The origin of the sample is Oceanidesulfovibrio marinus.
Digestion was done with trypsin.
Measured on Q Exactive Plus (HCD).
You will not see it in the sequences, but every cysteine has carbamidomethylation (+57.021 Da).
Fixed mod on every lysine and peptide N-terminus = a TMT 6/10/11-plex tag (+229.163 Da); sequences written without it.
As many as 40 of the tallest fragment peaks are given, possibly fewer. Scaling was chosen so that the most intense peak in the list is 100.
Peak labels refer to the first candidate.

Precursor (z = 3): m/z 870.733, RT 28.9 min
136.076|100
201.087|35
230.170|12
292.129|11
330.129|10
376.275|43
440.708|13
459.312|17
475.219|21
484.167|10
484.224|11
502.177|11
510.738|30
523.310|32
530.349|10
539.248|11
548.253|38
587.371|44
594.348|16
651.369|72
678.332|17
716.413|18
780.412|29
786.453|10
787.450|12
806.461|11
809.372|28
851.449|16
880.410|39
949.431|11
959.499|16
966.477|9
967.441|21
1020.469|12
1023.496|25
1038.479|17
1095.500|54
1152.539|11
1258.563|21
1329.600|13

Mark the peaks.
376.275 y1 +K | 523.310 y2 +M[Oxidation] | 594.348 y3 +A | 651.369 y4 +G | 780.412 y5 +E | 851.449 y6 +A | 966.477 y7 +D | 1023.496 y8 +G | 1152.539 y9 +E | 678.332 b4 | 809.372 b5 +M | 880.410 b6 +A | 967.441 b7 +S | 1038.479 b8 +A | 1095.500 b9 +G | 1258.563 b10 +Y | 1329.600 b11 +A | 459.312 y2-64 | 530.349 y3-64 | 587.371 y4-64 | 716.413 y5-64 | 787.450 y6-64 | 959.499 y8-64 | 949.431 b7-18 | 1020.469 b8-18 | 201.087 internal AE | 292.129 internal AGY | 330.129 internal AEE | 136.076 Imm-Y | 230.170 cleaved tag

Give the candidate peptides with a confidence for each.
MESTMASAGYAEEGDAEGAM[Oxidation]K (0.99)